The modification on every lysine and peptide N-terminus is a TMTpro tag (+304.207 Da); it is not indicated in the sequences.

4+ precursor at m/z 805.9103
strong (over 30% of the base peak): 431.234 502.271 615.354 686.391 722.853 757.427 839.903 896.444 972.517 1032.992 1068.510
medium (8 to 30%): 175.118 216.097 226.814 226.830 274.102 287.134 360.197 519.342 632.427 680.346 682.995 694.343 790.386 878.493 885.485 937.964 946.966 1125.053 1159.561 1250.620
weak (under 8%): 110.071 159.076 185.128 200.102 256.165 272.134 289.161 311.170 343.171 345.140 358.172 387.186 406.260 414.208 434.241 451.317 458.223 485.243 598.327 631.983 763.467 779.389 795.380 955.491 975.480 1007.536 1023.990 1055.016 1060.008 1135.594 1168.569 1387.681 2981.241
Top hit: TLLMDEQDHGYALTGDALSQAAIAAANR (confident, 99%)
Explained intensity: 91%
Bonds covered: 26 of 27
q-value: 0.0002
Neutral mass: 3219.612 Da
Annotation:
| m/z | ion |
|---|---|
| 175.118 | y1 |
| 289.161 | y2 |
| 360.197 | y3 |
| 431.234 | y4 |
| 502.271 | y5 |
| 615.354 | y6 |
| 686.391 | y7 |
| 757.427 | y8 |
| 885.485 | y9 |
| 972.517 | y10 |
| 406.260 | b1 |
| 519.342 | b2 |
| 632.427 | b3 |
| 763.467 | b4 |
| 878.493 | b5 |
| 1007.536 | b6 |
| 1135.594 | b7 |
| 1250.620 | b8 |
| 1387.681 | b9 |
| 694.343 | b9^2 |
| 722.853 | b10^2 |
| 839.903 | b12^2 |
| 896.444 | b13^2 |
| 946.966 | b14^2 |
| 975.480 | b15^2 |
| 1032.992 | b16^2 |
| 1068.510 | b17^2 |
| 1125.053 | b18^2 |
| 1168.569 | b19^2 |
| 272.134 | y2-NH3 |
| 343.171 | y3-NH3 |
| 414.208 | y4-NH3 |
| 485.243 | y5-NH3 |
| 598.327 | y6-NH3 |
| 955.491 | y10-NH3 |
| 795.380 | b11-H2O^2 |
| 937.964 | b14-H2O^2 |
| 1023.990 | b16-H2O^2 |
| 1159.561 | b19-H2O^2 |
| 159.076 | int(TG) |
| 185.128 | int(AL) |
| 200.102 | int(QA) |
| 216.097 | int(SQ) |
| 256.165 | int(AAI) |
| 274.102 | int(TGD) |
| 287.134 | int(SQA) |
| 345.140 | int(TGDA) |
| 358.172 | int(SQAA) |
| 387.186 | int(LTGD) |
| 110.071 | immonium H |

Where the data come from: Digest: trypsin. Spectra were acquired on Orbitrap Fusion Lumos.